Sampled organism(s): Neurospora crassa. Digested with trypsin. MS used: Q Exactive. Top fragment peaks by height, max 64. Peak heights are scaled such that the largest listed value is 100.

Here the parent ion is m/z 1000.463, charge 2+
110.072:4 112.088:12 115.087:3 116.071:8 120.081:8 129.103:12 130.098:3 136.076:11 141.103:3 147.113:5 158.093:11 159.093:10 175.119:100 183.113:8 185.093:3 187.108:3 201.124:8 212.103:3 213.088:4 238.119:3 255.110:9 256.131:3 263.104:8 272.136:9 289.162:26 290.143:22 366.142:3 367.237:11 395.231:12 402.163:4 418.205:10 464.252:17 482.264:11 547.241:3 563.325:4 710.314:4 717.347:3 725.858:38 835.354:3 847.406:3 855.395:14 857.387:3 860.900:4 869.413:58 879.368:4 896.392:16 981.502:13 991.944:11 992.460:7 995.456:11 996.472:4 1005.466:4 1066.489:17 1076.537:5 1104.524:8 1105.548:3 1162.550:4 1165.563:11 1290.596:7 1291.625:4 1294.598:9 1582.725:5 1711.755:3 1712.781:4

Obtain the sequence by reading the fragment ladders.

The neutral mass calculated from the precursor m/z 1000.463 and charge 2+ is 1998.911 Da.

Beginning at water plus a proton (19.018), read the y ions from the C-terminus:
y1 175.119: +156.101 = R
y2 289.162: +114.043 = N
y3 418.205: +129.043 = E
y4 547.241: +129.036 = E
y5 710.314: +163.073 = Y
y6 896.392: +186.078 = W
y7 995.456: +99.064 = V
y8 1066.489: +71.033 = A
y9 1165.563: +99.074 = V
y10 1294.598: +129.035 = E
Whole peptide (MH+) minus the last y ion: 705.32 = a gap that this step does not resolve

The b series goes from the N-terminus, and its starting value is a proton (1.007):
b2 263.104: +262.097 = a gap (could be D + F, or M + M, in either order)
b 835.354: +572.250 = a gap that this step does not resolve
b 1005.466: +170.112 = a gap (could be A + V, or G + L/I, in either order)
b 1104.524: +99.058 = V
b 1290.596: +186.072 = W
b 1711.755: +421.159 = a gap that this step does not resolve
MH+ - H2O - last b ion: 270.15 = a gap (could be N + R, in either order)

From b 263.104, y 1294.598 and the neutral mass: 443.22 = a gap that this step does not resolve

Together the steps give {262.097}{443.22}EVAVWYEENR, with each open stretch written as its mass.

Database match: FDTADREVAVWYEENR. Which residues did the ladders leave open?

FD weighs 262.095, for the gap of 262.097.
TADR weighs 443.213, for the gap of 443.22.
Calculated mass 1998.907 Da; observed 1998.911 Da.

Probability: 99%
Annotated peaks: 112.088 [R-NH3 immonium] | 120.081 [F immonium] | 136.076 [Y immonium] | 158.093 [y1-NH3] | 159.093 [W immonium] | 175.119 [y1] | 263.104 [b2] | 272.136 [y2-NH3] | 289.162 [y2] | 418.205 [y3] | 547.241 [y4] | 710.314 [y5] | 717.347 [y11-NH3^2] | 725.858 [y11^2] | 835.354 [b7] | 860.900 [y14-NH3^2] | 869.413 [y14^2] | 879.368 [y6-NH3] | 896.392 [y6] | 991.944 [parent-NH3^2] | 995.456 [y7] | 1005.466 [b9] | 1066.489 [y8] | 1076.537 [a10] | 1104.524 [b10] | 1165.563 [y9] | 1290.596 [b11] | 1294.598 [y10] | 1582.725 [b13] | 1711.755 [b14]